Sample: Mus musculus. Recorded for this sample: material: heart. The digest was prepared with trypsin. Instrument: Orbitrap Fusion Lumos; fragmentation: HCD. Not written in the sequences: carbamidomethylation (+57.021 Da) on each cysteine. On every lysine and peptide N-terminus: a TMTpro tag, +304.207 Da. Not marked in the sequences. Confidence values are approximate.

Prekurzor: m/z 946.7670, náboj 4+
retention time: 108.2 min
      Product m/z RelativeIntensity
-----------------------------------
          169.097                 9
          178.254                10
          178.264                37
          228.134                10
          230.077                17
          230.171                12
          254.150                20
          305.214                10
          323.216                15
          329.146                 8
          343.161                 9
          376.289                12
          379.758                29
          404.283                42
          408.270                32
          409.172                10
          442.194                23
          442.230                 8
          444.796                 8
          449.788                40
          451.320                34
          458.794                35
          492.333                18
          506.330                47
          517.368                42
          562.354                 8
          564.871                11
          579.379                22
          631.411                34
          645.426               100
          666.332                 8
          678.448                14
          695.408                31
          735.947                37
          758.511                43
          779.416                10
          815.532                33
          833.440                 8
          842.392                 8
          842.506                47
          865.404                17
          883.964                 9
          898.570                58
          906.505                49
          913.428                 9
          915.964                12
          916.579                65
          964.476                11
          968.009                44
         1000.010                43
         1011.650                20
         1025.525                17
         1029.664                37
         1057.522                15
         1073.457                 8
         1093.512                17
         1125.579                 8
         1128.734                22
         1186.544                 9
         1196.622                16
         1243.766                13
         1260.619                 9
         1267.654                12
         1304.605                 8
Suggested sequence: VIQLGTLVDNLTVDPATGDILAGCHPNPM(+15.99)K
Estimated probability: 99%
Could also be: none found
Mods: oxidation on M29 | Error: +5.1 ppm | Intensity explained: 65% | Protein's organism: Mus musculus | Measured neutral mass: 3783.039 Da | Order not shown by the fragments: N10-V13, P15-A16, T17-D19, G23-H25, P26-N27, P28-M29
Peaks accounted for:
mz,ion
169.097,internal PA
228.134,internal NL
230.077,internal DN
305.214,tag ion
329.146,internal VDN
343.161,internal DNL
376.289,a1
404.283,b1
442.194,internal PATGD
442.230,internal LVDN
451.320,y1
517.368,b2
631.411,y3-64
645.426,b3
666.332,y9^2+
695.408,y3
758.511,b4
779.416,y11^2+
815.532,b5
842.506,y5-64
883.964,y14-64^2+
898.570,b6-18
906.505,y5
915.964,y14^2+
916.579,b6
968.009,y16-64^2+
1000.010,y16^2+
1011.650,b7-18
1025.525,y17-64^2+
1029.664,b7
1057.522,y17^2+
1128.734,b8
1196.622,y8-64
1243.766,b9
1260.619,y8
1267.654,y9-64